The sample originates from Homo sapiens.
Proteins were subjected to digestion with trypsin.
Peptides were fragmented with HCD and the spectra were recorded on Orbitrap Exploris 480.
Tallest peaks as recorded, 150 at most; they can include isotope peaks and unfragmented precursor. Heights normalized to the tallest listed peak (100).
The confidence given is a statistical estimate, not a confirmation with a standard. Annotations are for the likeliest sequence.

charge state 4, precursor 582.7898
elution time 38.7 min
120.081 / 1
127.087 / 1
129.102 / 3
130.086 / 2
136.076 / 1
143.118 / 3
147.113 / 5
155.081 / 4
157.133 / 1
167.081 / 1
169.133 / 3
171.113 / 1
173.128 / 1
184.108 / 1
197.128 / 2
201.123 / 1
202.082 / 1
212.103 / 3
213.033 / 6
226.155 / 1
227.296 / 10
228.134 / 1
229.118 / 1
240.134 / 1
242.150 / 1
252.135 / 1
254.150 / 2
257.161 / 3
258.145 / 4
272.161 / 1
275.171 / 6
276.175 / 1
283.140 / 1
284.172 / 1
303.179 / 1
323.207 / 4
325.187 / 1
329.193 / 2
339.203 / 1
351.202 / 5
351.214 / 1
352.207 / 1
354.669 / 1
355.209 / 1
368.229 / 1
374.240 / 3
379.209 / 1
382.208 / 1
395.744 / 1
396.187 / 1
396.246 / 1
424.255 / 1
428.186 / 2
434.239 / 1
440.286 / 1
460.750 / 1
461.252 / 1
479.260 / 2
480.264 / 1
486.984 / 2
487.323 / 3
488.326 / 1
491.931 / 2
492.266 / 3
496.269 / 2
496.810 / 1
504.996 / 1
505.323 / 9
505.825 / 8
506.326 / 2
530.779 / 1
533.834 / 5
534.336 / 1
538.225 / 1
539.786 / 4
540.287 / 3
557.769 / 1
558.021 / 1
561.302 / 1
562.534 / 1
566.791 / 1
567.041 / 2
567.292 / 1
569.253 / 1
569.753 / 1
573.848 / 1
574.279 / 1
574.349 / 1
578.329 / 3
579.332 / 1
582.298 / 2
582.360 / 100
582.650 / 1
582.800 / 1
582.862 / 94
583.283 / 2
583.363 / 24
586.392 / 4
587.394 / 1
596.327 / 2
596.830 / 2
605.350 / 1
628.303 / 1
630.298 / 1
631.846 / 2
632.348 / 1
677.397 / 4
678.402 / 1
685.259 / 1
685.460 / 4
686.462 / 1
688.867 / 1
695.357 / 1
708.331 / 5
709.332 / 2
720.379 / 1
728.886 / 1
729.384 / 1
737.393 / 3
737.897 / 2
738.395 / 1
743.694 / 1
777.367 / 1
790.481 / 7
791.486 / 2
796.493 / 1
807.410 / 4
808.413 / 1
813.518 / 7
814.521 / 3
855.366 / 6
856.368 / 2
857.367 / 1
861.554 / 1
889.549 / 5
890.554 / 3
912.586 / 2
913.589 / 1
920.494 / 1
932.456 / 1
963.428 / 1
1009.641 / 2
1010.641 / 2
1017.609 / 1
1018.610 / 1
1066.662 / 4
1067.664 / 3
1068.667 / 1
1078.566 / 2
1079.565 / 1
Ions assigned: 129.102 y1-H2O, 130.086 y1-NH3, 143.118 a2, 147.113 y1, 171.113 b2, 242.150 b3, 254.150 internal-ALS-H2O, 272.161 internal-ALS, 283.140 internal-PNA, 284.172 y2, 303.179 y5 2+, 351.214 a4, 354.669 b7 2+, 355.209 y3, 379.209 b4, 428.186 b8 2+, 460.750 y8 2+, 461.252 y8 2+ 13C, 491.931 y14 3+, 492.266 y4, 496.269 y9 2+, 530.779 y10-H2O 2+, 539.786 y10 2+, 540.287 y10 2+ 13C, 566.791 parent-CH4SO 4+, 567.041 parent-CH4SO 4+ 13C, 567.292 parent-CH4SO 4+ 13C2, 569.253 b11 2+, 569.753 b11 2+ 13C, 596.327 y11 2+, 596.830 y11 2+ 13C, 605.350 y5, 631.846 y12 2+, 632.348 y12 2+ 13C, 688.867 y13 2+, 708.331 b7, 709.332 b7 13C, 720.379 y6, 728.886 y14-NH3 2+, 729.384 y14-NH3 2+ 13C, 737.393 y14 2+, 737.897 y14 2+ 13C, 738.395 y14 2+ 13C2, 807.410 y7, 808.413 y7 13C, 855.366 b8, 856.368 b8 13C, 857.367 b8 13C2, 920.494 y8, 1078.566 y10, 1079.565 y10 13C
Peptide: AVAHVDDM[+15.9949]PNALSALSDLHAHK
Est. probability: 99%
Modified residues: oxidation on M8
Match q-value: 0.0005
Source protein: Hemoglobin subunit alpha (HBA1, P69905)
Order not fixed by the main ion series: A1-V2, V5-D7